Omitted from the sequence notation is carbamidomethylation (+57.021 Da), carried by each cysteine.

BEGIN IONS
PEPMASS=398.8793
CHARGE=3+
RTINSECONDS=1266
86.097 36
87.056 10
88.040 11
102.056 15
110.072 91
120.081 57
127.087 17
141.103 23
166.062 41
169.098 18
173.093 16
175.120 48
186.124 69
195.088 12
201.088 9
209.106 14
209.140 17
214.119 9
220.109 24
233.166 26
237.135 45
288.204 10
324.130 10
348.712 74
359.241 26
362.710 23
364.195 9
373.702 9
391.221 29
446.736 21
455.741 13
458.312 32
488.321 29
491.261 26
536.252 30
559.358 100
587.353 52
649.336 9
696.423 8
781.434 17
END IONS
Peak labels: 175.120 [y1]; 288.204 [y2]; 359.241 [y3]; 458.312 [y4]; 587.353 [y5]; 362.710 [y6++]; 781.434 [y7]; 391.221 [y7++]; 455.741 [y8++]; 491.261 [y9++]; 214.119 [b2]; 446.736 [y8-H2O++]; 87.056 [a1]; 186.124 [a2]; 173.093 [internal-AE-CO]; 195.088 [internal-GH]; 201.088 [internal-AE]; 324.130 [internal-EGH]; 86.097 [imm(L/I)]; 102.056 [imm(E)]; 110.072 [imm(H)]
Putative peptide: NVAEGHEVALR
Match probability: 99%
Theoretical neutral mass: 1193.6153 Da
Error: +0.7 ppm
Explained intensity: 51%
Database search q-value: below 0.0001
Measured neutral mass: 1193.616 Da

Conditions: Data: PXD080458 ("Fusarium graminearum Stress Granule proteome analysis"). Sample species: Fusarium graminearum. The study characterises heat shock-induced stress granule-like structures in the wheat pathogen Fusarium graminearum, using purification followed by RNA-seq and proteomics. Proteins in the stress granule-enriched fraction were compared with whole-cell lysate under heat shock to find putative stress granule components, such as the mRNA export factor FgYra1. Sample details: extract: stress granule-enriched fraction. The digestion used trypsin. Instrument for these spectra: Q Exactive.